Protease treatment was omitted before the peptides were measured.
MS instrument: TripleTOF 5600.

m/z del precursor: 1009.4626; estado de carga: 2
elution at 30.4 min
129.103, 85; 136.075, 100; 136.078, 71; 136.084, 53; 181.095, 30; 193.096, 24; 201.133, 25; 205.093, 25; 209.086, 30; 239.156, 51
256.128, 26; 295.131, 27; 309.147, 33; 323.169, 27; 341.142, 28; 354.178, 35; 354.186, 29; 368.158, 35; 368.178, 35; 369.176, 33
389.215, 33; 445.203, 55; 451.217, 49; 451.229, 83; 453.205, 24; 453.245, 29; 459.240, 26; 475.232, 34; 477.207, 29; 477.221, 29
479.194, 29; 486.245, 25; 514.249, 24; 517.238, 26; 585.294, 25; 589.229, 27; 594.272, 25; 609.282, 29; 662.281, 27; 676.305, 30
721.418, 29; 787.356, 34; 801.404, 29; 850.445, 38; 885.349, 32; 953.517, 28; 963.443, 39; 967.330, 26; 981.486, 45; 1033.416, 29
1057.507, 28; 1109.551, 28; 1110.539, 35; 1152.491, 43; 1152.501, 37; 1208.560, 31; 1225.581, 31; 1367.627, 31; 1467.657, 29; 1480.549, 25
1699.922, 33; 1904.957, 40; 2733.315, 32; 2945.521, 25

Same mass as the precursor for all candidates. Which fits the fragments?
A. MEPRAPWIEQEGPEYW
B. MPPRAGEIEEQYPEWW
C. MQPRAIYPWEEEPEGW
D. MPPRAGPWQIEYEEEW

Select A (MEPRAPWIEQEGPEYW). Matching b and y ions: 8 for A, 3 for B, 1 for C and 1 for D.

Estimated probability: 99%
Annotation: 136.075 is imm(Y), 205.093 is y1, 368.158 is y2, 479.194 is y3-H2O, 486.245 is a4, 514.249 is b4, 585.294 is b5, 594.272 is y4, 981.486 is b8, 1110.539 is b9, 1367.627 is b11